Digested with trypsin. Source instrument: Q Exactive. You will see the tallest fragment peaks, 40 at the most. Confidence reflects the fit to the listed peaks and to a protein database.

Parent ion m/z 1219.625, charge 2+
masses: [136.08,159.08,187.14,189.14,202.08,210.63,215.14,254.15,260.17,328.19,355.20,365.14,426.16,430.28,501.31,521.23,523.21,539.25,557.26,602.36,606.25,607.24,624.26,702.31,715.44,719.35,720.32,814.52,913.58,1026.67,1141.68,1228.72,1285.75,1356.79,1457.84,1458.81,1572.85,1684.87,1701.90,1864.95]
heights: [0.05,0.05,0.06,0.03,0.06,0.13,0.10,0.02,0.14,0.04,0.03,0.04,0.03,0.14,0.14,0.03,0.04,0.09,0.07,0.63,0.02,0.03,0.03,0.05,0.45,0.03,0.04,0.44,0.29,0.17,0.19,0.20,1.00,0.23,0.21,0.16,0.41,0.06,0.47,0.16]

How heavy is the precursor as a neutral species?
Result 2437.235 Da; calc: (m/z − 1.00728) × 2.

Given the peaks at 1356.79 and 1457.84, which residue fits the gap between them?
The peaks are 101.05 apart, matching threonine (T) with residue mass 101.05.

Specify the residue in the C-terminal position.
That is arginine (R).

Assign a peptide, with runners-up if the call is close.
ITGTSNYEDTAGSDIVVITAGIAR[Methyl], 90%

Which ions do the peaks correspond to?
- 136.08: imm(Y)
- 159.08: internal-TG
- 187.14: a2
- 189.14: y1
- 202.08: internal-SN
- 215.14: b2
- 254.15: b3-H2O
- 260.17: y2
- 328.19: internal-DIV
- 355.20: b4-H2O
- 365.14: internal-SNY
- 430.28: y4
- 501.31: y5
- 557.26: b6-NH3
- 602.36: y6
- 715.44: y7
- 719.35: b7-H2O
- 720.32: b7-NH3
- 814.52: y8
- 913.58: y9
- 1026.67: y10
- 1141.68: y11
- 1228.72: y12
- 1285.75: y13
- 1356.79: y14
- 1457.84: y15
- 1572.85: y16
- 1684.87: y17-NH3
- 1701.90: y17
- 1864.95: y18

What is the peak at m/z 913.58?
What appears at m/z 913.58 is y9, namely the last 9 residues (VVITAGIAR), charge 1+.

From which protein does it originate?
Malate dehydrogenase (mdh, P49814), residues 64 to 87.

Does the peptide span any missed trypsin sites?
No, none.

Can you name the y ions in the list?
y1, y2, y4, y5, y6, y7, y8, y9, y10, y11, y12, y13, y14, y15, y16, y17 and y18.